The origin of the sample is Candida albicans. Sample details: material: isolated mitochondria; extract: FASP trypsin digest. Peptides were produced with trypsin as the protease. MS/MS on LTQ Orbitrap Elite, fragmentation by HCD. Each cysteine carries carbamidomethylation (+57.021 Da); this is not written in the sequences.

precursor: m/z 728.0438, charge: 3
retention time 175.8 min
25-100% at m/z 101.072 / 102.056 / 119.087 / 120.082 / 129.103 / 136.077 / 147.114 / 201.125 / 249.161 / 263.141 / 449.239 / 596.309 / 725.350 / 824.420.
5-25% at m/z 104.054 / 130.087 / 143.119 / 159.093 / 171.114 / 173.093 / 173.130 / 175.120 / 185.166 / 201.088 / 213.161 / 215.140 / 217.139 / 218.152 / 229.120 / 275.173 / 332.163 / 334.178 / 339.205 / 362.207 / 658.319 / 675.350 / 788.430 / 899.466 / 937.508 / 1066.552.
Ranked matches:
#1 IYGLNNIQAEELVEFSSGAK	99%
PTMs: none; Molecular formula: C97H152N24O33; Share of listed intensity explained: 79%; Backbone bonds with an ion: 13 of 19; Species: Candida albicans; Neutral mass: 2181.110 Da; Residues whose order the peaks leave open: I1-G3, L4-N6, Q8-E10
Assignments: [(147.114, "y1 +K"), (218.152, "y2 +A"), (275.173, "y3 +G"), (362.207, "y4 +S"), (449.239, "y5 +S"), (596.309, "y6 +F"), (725.350, "y7 +E"), (824.420, "y8 +V"), (937.508, "y9 +L"), (1066.552, "y10 +E"), (334.178, "b3 +IYG"), (675.350, "b6 +LNN"), (788.430, "b7 +I"), (129.103, "y1-H2O"), (130.087, "y1-NH3"), (201.125, "y2-NH3"), (173.093, "y4-NH3^2"), (658.319, "b6-NH3"), (899.466, "b8-NH3"), (249.161, "a2"), (143.119, "int(GL-CO)"), (171.114, "int(GL)"), (185.166, "int(LV-CO)"), (201.088, "int(AE)"), (213.161, "int(LV)"), (229.120, "int(VE)"), (101.072, "Q immonium"), (102.056, "E immonium"), (120.082, "F immonium"), (136.077, "Y immonium")]